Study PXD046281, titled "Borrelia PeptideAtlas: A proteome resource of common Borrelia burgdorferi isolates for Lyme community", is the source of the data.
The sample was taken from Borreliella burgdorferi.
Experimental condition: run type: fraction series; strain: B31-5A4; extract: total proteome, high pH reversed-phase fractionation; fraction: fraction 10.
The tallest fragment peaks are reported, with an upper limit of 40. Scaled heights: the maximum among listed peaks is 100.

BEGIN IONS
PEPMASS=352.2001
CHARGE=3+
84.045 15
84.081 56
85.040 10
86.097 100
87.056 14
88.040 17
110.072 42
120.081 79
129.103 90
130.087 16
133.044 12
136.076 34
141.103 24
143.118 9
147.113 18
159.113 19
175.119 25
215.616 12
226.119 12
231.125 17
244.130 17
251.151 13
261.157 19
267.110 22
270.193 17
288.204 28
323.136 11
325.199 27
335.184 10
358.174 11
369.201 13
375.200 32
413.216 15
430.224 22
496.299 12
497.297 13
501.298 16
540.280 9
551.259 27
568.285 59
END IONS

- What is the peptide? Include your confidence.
  RLC(cam)VLHEK
Probability: 98%

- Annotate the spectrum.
  E-H2O immonium 84.05, K-NH3 immonium 84.08, L/I immonium 86.10, H immonium 110.07, y_1-H2O 129.10, y_1-NH3 130.09, C(cam) immonium 133.04, y_1 147.11, b_3^2 215.62, b_2 270.19, y_3 413.22, b_3 430.22

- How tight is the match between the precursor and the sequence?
  Against the calculated m/z of 352.1991, the error is +3.0 ppm.

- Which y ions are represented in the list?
  y1 and y3.

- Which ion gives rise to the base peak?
  The peak at m/z 86.097 belongs to L/I immonium, i.e. the immonium ion of leucine or isoleucine.

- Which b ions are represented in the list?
  b2 and b3.